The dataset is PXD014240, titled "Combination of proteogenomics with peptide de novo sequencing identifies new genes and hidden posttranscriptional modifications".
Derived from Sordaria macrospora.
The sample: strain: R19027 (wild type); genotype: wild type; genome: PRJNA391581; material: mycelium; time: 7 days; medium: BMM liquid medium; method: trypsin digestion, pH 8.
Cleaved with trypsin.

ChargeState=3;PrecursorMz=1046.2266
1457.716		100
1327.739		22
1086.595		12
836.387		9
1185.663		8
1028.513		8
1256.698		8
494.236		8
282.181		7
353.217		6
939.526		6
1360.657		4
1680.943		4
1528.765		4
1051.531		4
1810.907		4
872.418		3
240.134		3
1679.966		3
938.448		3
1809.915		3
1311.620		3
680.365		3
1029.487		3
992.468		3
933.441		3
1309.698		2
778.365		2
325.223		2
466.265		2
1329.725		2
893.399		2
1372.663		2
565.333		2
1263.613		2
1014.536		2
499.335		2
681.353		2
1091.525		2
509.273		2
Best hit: KLVGNNALEFVAAPALAPPTAVVDEELMQ(deam)K (confidence 80%)
Observed mass: 3135.658 Da
Assignments:
1457.716	y(13)
1327.739	b(13)
1086.595	b(10)
1185.663	b(11)
1256.698	b(12)
282.181	internal-PAL
353.217	internal-APAL
939.526	b(9)
1360.657	y(12)
1528.765	y(14)
1810.907	y(17) 13C
240.134	internal-AAP
1679.966	b(17)
1809.915	y(17)
680.365	b(7)-NH3
992.468	y(8)
778.365	y(6)
466.265	internal-PPTAV
893.399	y(7)
565.333	internal-PPTAVV
1263.613	y(11)
1091.525	y(9)